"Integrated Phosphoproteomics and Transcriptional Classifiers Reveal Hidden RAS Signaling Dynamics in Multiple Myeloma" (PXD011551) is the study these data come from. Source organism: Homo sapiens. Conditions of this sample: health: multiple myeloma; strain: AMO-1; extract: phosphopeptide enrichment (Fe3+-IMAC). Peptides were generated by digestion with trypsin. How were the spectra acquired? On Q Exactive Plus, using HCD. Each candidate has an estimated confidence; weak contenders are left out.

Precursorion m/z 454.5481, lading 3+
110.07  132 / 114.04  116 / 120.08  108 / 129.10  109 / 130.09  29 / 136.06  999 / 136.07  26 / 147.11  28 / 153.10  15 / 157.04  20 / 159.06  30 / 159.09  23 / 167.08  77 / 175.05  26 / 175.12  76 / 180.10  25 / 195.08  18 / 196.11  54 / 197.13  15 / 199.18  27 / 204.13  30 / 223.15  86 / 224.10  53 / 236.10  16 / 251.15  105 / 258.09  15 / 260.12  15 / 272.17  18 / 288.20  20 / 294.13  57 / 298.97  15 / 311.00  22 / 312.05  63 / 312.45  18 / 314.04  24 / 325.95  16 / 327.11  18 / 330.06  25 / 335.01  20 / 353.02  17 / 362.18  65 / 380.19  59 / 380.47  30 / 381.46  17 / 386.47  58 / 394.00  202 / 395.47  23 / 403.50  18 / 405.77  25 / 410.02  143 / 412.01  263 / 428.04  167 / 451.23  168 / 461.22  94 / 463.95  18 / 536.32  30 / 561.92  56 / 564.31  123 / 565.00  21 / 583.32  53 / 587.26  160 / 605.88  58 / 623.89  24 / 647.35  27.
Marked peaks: 147.11 y(1) +K, 204.13 y(2) +G, 461.22 y(4) +PC(+57.02), 251.15 b(2) +HI, 380.19 b(3) +E, 451.23 b(4) +A, 564.31 b(5) +L, 129.10 y(1)-18, 130.09 y(1)-17, 587.26 y(6)-98, 294.13 y(6)-98^2, 362.18 b(3)-18, 223.15 a(2), 536.32 a(5), 110.07 immonium H
Best hit: HIEALLGS(+79.97)PC(+57.02)GK
Match probability: 0.99
Modifications: phosphorylation on S8 and carbamidomethylation on C10; Molecular formula: C55H93N16O20PS; Monoisotopic mass: 1360.6210 Da; Precursor error: +1.1 ppm; Intensity explained: 28%; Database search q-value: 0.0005; Source protein: Isoform 3 of Cysteine--tRNA ligase, cytoplasmic (CARS1, P49589-3); Position in protein: 72-83; Protein's organism: Homo sapiens